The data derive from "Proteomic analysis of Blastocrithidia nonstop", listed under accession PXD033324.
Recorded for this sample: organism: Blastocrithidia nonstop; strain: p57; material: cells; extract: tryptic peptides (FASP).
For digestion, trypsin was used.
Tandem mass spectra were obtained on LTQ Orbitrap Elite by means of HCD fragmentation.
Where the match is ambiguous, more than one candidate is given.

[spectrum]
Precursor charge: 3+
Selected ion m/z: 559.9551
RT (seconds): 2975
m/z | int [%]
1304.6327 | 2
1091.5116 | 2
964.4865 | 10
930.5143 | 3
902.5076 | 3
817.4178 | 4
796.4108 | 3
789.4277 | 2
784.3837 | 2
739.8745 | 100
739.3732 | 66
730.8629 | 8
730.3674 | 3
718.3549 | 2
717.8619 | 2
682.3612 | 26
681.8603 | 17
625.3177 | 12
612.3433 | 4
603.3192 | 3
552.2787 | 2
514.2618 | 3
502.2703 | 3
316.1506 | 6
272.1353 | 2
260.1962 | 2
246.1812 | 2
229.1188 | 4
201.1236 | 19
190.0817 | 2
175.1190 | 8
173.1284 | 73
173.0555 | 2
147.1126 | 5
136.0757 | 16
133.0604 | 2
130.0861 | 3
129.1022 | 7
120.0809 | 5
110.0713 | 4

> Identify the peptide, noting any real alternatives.
* SLDIERPTYTNVNR (99%)

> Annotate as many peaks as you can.
175.1190 [y1]; 502.2703 [y4]; 603.3192 [y5]; 964.4865 [y8]; 625.3177 [y10^2]; 681.8603 [y11^2]; 739.3732 [y12^2]; 201.1236 [b2]; 316.1506 [b3]; 272.1353 [y2-NH3]; 552.2787 [y9-NH3^2]; 730.3674 [y12-H2O^2]; 730.8629 [y12-NH3^2]; 173.1284 [a2]; 229.1188 [int. LD]; 514.2618 [int. DIER]; 136.0757 [imm. Y]; 682.3612 [y11^2 13C]; 739.8745 [y12^2 13C]